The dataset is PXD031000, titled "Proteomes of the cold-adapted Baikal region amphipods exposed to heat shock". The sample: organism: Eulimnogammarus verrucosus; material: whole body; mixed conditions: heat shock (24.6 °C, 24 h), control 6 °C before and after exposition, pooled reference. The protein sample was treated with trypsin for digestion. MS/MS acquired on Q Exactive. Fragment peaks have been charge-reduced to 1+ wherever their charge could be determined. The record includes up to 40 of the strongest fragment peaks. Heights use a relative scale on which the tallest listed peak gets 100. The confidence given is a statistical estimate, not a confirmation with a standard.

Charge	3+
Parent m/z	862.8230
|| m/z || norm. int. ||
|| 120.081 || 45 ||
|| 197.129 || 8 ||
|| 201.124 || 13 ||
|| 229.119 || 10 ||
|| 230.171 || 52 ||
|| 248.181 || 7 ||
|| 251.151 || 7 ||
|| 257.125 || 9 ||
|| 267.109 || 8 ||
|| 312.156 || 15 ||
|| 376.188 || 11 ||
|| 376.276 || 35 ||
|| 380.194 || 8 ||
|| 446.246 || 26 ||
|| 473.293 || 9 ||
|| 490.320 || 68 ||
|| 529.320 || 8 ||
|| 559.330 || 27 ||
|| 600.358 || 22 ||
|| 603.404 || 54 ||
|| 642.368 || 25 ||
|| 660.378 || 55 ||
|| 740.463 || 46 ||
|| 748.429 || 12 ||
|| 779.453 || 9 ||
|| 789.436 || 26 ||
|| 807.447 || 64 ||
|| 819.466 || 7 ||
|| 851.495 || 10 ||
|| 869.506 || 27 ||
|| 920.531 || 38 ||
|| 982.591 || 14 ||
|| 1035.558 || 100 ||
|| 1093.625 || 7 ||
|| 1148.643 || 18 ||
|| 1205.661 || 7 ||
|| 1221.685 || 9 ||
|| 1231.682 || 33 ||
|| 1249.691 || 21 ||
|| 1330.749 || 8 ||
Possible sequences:
* [+229.1629]-SELTFLDLTVQQIEHLNK[+229.1629] (very high)
Calculated mass: 2585.4470 Da
Precursor mass error: +0.0 ppm
Share of listed intensity explained: 91%
Backbone bonds with an ion: 14 of 17
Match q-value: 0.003
Assigned peaks:
immonium F 120.081
internal TV 201.124
internal LD 229.119
whole tag 230.171
internal HL 251.151
internal QQ 257.125
internal EH 267.109
internal FLD 376.188
y1 376.276
internal IEH 380.194
b2 446.246
y2-NH3 473.293
y2 490.320
b3 559.330
y3 603.404
b4-H2O 642.368
b4 660.378
y4 740.463
a5 779.453
b5-H2O 789.436
b5 807.447
y5-H2O 851.495
y5 869.506
b6 920.531
y6 982.591
b7 1035.558
y7-NH3 1093.625
b8 1148.643
y8-NH3 1221.685
b9-H2O 1231.682
b9 1249.691
b10-H2O 1330.749